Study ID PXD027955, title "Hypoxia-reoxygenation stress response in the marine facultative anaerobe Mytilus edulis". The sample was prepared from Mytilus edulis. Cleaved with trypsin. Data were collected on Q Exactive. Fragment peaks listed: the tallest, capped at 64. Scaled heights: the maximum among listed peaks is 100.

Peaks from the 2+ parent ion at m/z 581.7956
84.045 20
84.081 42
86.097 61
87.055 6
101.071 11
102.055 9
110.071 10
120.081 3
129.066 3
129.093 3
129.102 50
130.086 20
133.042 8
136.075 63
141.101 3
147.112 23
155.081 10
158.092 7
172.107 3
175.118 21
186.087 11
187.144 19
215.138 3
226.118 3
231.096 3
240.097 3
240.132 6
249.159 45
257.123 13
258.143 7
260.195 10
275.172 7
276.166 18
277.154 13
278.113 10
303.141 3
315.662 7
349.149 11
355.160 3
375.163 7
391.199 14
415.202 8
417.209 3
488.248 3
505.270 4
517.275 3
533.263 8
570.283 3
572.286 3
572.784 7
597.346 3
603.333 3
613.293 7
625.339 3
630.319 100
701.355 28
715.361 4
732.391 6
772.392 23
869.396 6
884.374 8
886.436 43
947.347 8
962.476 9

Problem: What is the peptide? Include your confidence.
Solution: LYNAAPGAETR - 99%

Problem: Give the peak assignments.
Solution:
84.045	immonium E-H2O
86.097	immonium L/I
87.055	immonium N
101.071	int GA-CO
102.055	immonium E
129.066	int GA
136.075	immonium Y
155.081	int PG
158.092	y1-NH3
175.118	y1
186.087	int NA
226.118	int APG
231.096	int ET
240.132	int AAP
249.159	a2
257.123	int NAA
276.166	y2
277.154	b2
278.113	int YN
315.662	y6²⁺
349.149	int YNA
355.160	int PGAE
391.199	b3
572.784	precursor-H2O²⁺
613.293	b6-NH3
630.319	b6
701.355	y7
772.392	y8
886.436	y9

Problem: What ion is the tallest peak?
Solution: The signal at m/z 630.319 is annotated b6: the first 6 residues (LYNAAP), charge 1+.

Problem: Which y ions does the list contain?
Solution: y1, y2, y6, y7, y8 and y9.